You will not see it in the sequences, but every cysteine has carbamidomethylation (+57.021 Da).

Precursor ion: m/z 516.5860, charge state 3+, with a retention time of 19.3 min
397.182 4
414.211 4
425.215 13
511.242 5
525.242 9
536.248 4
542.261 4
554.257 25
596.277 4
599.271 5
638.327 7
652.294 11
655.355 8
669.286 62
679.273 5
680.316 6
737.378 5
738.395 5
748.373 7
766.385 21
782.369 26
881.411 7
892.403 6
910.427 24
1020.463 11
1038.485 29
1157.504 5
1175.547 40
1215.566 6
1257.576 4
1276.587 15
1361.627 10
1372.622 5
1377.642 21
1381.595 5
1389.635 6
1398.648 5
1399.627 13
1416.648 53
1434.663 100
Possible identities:
1. LGTTHQQIDEYSR, 99%
Chemical formula: C65H102N20O24
Monoisotopic mass: 1546.7376 Da
Backbone bonds with an ion: 10 of 12
Precursor neutral mass: 1546.736 Da
Residues whose order the peaks leave open: Y11-R13
Annotation: 425.215 y3 | 554.257 y4 | 669.286 y5 | 782.369 y6 | 910.427 y7 | 1038.485 y8 | 1175.547 y9 | 1276.587 y10 | 1377.642 y11 | 1434.663 y12 | 638.327 b6 | 766.385 b7 | 536.248 y4-H2O | 680.316 y11-H2O++ | 1416.648 y12-H2O | 748.373 b7-H2O | 738.395 a7 | 397.182 GTTH internal

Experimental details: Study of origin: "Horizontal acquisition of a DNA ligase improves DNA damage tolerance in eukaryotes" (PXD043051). Organism: Adineta vaga. The proteins underwent trypsin digestion. The measurements were made on timsTOF Pro.